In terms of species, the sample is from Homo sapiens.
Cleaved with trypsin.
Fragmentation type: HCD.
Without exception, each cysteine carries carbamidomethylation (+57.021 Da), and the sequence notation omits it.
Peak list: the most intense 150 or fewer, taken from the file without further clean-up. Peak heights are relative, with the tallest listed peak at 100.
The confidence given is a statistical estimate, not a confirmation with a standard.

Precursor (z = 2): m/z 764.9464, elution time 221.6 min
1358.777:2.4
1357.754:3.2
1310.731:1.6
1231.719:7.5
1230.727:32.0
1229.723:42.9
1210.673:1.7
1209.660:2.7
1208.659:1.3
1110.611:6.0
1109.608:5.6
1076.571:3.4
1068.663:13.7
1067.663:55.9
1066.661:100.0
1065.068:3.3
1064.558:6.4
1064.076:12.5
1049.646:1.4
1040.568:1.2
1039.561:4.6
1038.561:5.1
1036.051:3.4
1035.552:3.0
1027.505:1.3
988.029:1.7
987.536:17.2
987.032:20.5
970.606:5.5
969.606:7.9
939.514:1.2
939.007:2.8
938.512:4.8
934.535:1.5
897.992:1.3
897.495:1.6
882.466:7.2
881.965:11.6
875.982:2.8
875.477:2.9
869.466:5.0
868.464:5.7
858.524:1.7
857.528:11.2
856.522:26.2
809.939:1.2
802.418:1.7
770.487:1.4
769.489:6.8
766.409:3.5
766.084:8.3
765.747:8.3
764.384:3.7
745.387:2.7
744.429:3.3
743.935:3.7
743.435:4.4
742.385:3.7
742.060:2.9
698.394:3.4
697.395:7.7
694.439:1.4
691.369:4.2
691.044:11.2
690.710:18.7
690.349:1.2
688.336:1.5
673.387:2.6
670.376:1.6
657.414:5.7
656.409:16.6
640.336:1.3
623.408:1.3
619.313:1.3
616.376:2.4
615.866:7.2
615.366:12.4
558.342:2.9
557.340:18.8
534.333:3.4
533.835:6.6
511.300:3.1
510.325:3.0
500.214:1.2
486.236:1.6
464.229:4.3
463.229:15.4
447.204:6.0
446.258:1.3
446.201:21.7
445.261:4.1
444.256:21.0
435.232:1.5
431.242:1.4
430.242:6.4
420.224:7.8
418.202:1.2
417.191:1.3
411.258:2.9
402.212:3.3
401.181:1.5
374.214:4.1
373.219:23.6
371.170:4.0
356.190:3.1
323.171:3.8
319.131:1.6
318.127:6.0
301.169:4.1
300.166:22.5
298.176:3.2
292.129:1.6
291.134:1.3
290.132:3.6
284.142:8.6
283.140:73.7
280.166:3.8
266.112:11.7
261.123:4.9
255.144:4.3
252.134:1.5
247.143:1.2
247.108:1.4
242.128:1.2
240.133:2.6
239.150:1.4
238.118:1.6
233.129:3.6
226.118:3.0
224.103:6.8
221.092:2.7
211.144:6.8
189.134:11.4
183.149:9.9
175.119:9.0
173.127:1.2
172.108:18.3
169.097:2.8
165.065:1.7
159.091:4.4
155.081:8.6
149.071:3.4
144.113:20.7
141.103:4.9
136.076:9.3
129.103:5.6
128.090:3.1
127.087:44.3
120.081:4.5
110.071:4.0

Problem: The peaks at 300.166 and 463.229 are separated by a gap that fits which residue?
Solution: The two peaks differ by 163.063; this matches tyrosine (Y), residue mass 163.063.

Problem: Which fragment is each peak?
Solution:
136.076 imm(Y)
141.103 int(AP-CO)
144.113 a1+
169.097 int(AP)
172.108 b1+
175.119 y1+
183.149 int(PI-CO)
211.144 int(PI)
233.129 int(YP-CO)
261.123 int(YP)
280.166 int(PIS-H2O)
283.140 b2-NH3+
284.142 b2-NH3+ isotope
292.129 int(QY)
298.176 int(PIS)
300.166 b2+
301.169 b2+ isotope
356.190 y3-NH3+
373.219 y3+
411.258 int(PISL)
435.232 a3+
444.256 y4+
445.261 y4+ isotope
446.201 b3-NH3+
447.204 b3-NH3+ isotope
463.229 b3+
464.229 b3+ isotope
510.325 int(PISLV)
533.835 y10++
534.333 y10++ isotope
557.340 y5+
558.342 y5+ isotope
615.366 y11++
615.866 y11++ isotope
623.408 int(PISLVL)
656.409 y6+
657.414 y6+ isotope
742.385 b6-H2O+
769.489 y7+
770.487 y7+ isotope
856.522 y8+
857.528 y8+ isotope
858.524 y8+ 2nd isotope
969.606 y9+
970.606 y9+ isotope
1066.661 y10+
1067.663 y10+ isotope
1068.663 y10+ 2nd isotope
1229.723 y11+
1230.727 y11+ isotope

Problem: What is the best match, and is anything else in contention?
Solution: [Carbamyl]-KQYPISLVLAPTR
Confidence: confident
Probable co-eluting peptide: WMVAGLGNPGLPGTR (2+, m/z 763.40): b2+ 318.127, y4+ 430.242, y7+ 697.395, y9+ 868.464, y11+ 1038.561, y12+ 1109.608